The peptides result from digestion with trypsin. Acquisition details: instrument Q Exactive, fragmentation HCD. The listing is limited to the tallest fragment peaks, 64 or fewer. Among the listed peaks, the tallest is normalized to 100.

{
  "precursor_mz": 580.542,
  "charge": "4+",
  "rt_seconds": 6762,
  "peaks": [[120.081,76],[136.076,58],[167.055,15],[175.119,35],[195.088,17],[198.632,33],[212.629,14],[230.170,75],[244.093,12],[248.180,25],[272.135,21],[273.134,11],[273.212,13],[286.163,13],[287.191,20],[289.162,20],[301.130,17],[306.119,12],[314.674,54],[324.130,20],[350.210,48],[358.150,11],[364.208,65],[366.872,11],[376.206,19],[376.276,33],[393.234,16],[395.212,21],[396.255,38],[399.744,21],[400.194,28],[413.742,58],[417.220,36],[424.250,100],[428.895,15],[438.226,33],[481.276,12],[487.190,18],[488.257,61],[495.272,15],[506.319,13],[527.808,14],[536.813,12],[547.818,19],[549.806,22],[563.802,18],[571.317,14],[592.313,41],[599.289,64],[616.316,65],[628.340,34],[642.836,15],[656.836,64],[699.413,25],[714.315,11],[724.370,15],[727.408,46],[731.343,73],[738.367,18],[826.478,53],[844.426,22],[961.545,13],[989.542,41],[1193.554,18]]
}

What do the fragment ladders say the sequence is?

The precursor appears at m/z 580.542 with charge 4+; its neutral mass is 2318.139 Da.

y ions read from the C-terminal end; the starting point is water plus a proton (19.018):
y1 175.119: +156.101 = R
y2 289.162: +114.043 = N
y3 417.220: +128.058 = Q
y4 488.257: +71.037 = A
y5 616.316: +128.059 = Q
y6 731.343: +115.027 = D
y7 844.426: +113.083 = L/I
y(n) 1193.554: +349.128 = maybe W + Y; order not shown
Spacing between the final y ion and MH+: 1125.59 = an unresolved gap

b-ion series, N-terminus onward, starting at 1.007 (a proton):
b1 287.191: +286.184 = G with the terminal +229.16
b2 424.250: +137.059 = H
b3 571.317: +147.067 = F
b4 628.340: +57.023 = G
b5 727.408: +99.068 = V
b6 826.478: +99.070 = V
b7 989.542: +163.064 = Y

From b 989.542, y 1193.554 and the neutral mass: 137.06 = H

Reading, N- to C-terminus: (tmt)-GHFGVVYH[349.128 Da]LDQAQNR (unresolved stretches are given as masses). L stands for leucine or isoleucine, which have the same mass.

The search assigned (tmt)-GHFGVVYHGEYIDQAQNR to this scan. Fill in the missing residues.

349.128: GEY, 349.127 by calculation
Whole peptide: calculated 2318.140 Da, measured 2318.139.

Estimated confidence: confident
Fragment assignments:
175.119  y1
289.162  y2
417.220  y3
488.257  y4
616.316  y5
731.343  y6
844.426  y7
1193.554  y10
287.191  b1
424.250  b2
212.629  b2 2+
571.317  b3
286.163  b3 2+
628.340  b4
314.674  b4 2+
727.408  b5
364.208  b5 2+
826.478  b6
413.742  b6 2+
989.542  b7
495.272  b7 2+
563.802  b8 2+
376.206  b8 3+
592.313  b9 2+
395.212  b9 3+
656.836  b10 2+
438.226  b10 3+
738.367  b11 2+
272.135  y2-NH3
400.194  y3-NH3
599.289  y5-NH3
714.315  y6-NH3
396.255  a2
699.413  a5
961.545  a7
195.088  HG internal
244.093  DQ internal
273.134  YH-CO internal
301.130  YH internal
306.119  HGE-H2O internal
324.130  HGE internal
358.150  YHG internal
487.190  YHGE internal
120.081  F immonium
136.076  Y immonium
230.170  tag ion